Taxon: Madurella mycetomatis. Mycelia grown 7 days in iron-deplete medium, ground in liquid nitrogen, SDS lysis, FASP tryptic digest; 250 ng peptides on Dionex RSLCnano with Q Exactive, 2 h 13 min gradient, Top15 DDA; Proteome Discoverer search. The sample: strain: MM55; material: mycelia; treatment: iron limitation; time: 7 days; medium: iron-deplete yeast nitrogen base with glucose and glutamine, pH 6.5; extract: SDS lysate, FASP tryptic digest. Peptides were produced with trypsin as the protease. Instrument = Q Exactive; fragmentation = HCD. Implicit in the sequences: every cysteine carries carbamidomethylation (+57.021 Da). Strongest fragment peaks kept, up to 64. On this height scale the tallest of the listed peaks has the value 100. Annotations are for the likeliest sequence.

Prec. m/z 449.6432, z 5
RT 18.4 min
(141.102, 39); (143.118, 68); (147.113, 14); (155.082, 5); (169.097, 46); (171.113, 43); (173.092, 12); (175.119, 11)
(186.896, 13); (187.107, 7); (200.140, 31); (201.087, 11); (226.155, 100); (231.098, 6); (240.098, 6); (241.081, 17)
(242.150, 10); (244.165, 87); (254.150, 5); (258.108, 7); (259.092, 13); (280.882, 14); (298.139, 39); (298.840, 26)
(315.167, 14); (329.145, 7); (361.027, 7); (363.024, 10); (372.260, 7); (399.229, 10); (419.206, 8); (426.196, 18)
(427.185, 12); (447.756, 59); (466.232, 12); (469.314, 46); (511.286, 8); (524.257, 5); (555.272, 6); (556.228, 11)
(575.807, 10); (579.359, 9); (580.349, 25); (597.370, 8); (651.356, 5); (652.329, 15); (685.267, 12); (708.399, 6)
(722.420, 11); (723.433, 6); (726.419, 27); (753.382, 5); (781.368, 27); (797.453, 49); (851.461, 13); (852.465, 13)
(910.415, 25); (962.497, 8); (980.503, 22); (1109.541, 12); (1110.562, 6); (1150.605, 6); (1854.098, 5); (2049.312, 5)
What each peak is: 226.16 -> y2-H2O, 244.17 -> y2, 143.12 -> a2, 447.76 -> y8²⁺, 797.45 -> y7, 469.31 -> y4, 169.10 -> internal PA, 171.11 -> b2, 298.14 -> internal PAE, 141.10 -> internal PA-CO, 200.14 -> internal AK, 726.42 -> y6, 298.84 -> y8³⁺, 580.35 -> y5-NH3, 426.20 -> internal PAEQ, 241.08 -> internal EE-H2O, 652.33 -> internal PKPAEE, 147.11 -> y1, 259.09 -> internal EE, 427.19 -> internal PAEE, 173.09 -> internal AE-CO, 685.27 -> internal PAEEEE, 201.09 -> internal AE, 556.23 -> internal PAEEE, 575.81 -> b11²⁺, 242.15 -> b3, 399.23 -> y7²⁺, 597.37 -> y5, 511.29 -> b10²⁺, 329.15 -> internal AEQ, 258.11 -> internal EQ, 372.26 -> y3, 708.40 -> y6-H2O, 231.10 -> internal EE-CO, 1150.61 -> b11, 240.10 -> internal EQ-H2O
Top hit: AVAKPKPAEEEEAPAEQPKPK - 99%
Mods: none; Elemental formula: C99H162N26O33; Calculated mass: 2243.1798 Da; Cleavages seen: 12 of 20; Protein match: Elongation factor 1-gamma 1 (MMYC01_204766, A0A175W7C5); Taxon: Madurella mycetomatis; Termini: one end was not made by the enzyme; Residues the ladder does not order: A1-V2, K4-E10, E12-A13